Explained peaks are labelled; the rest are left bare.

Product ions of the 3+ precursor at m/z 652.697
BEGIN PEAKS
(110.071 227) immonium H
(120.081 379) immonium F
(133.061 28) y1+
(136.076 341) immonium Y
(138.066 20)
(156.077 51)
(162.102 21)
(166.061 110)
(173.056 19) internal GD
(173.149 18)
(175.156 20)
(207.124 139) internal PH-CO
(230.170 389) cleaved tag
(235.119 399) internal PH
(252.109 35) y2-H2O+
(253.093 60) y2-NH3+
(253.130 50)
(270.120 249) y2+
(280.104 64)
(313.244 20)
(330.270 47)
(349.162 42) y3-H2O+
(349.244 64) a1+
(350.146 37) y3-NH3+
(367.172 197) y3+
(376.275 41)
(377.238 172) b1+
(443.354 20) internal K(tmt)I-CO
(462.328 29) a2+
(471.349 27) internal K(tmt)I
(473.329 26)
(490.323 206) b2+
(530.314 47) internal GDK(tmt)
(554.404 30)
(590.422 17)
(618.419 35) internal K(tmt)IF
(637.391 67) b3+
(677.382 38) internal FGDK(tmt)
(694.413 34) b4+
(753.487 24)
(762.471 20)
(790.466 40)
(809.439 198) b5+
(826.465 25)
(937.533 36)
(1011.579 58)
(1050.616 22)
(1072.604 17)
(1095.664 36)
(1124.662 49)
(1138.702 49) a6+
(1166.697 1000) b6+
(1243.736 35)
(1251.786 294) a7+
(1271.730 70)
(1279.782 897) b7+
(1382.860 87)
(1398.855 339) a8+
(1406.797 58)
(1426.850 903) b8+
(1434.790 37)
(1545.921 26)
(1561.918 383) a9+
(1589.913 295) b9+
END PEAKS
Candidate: (tmt)-FIFGDK(tmt)IFYPHN
Confidence in the match: confident
Molecular formula: C91[13C]8H140N18[15N]2O21
Theoretical neutral mass: 1955.0711 Da
Share of listed intensity explained: 87%
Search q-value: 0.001
Species: Homo sapiens
Observed mass: 1955.069 Da
Specificity: one end was not made by the enzyme

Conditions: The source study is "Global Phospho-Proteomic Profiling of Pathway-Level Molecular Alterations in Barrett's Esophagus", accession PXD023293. The sample was prepared from Homo sapiens. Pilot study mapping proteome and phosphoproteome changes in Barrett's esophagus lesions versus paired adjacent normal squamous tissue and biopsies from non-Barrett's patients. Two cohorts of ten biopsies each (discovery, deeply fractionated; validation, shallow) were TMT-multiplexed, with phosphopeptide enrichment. Experimental condition: material: esophageal biopsy; multiplexed: Barrett's esophagus, paired adjacent normal and non-Barrett's control biopsies. The sample was digested using trypsin. Instrument for these spectra: Q Exactive HF-X. Fragment m/z values are singly charged equivalents where a charge could be assigned, and as recorded otherwise.